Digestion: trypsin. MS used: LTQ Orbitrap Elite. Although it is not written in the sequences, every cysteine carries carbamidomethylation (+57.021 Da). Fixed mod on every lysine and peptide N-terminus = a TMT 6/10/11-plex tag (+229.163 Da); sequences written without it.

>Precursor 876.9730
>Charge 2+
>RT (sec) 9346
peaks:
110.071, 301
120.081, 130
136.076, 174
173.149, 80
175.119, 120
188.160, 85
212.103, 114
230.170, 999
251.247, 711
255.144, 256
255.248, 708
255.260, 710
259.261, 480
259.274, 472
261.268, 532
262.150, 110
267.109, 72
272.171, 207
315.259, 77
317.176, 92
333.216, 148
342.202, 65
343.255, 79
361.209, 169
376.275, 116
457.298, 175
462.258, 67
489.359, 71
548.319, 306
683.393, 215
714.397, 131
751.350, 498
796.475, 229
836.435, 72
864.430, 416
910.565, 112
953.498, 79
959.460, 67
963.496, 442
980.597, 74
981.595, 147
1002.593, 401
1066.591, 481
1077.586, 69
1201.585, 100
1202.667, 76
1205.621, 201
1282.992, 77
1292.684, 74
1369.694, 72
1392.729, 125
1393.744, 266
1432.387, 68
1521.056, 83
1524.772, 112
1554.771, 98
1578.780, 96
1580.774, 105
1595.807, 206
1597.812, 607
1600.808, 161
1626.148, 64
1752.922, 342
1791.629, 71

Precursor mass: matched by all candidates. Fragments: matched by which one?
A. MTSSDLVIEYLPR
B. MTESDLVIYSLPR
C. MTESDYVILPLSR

A - MTSSDLVIEYLPR. Matched b and y ions per candidate: 11 for A, 5 for B and 5 for C.

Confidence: 99%
Peaks accounted for: 175.119 is y1; 272.171 is y2; 548.319 is y4; 1002.593 is y8; 1392.729 is y12; 361.209 is b1; 462.258 is b2; 751.350 is b5; 864.430 is b6; 963.496 is b7; 1205.621 is b9; 255.144 is y2-NH3; 333.216 is a1; 836.435 is a6; 342.202 is internal VIE; 136.076 is Y immonium; 230.170 is whole tag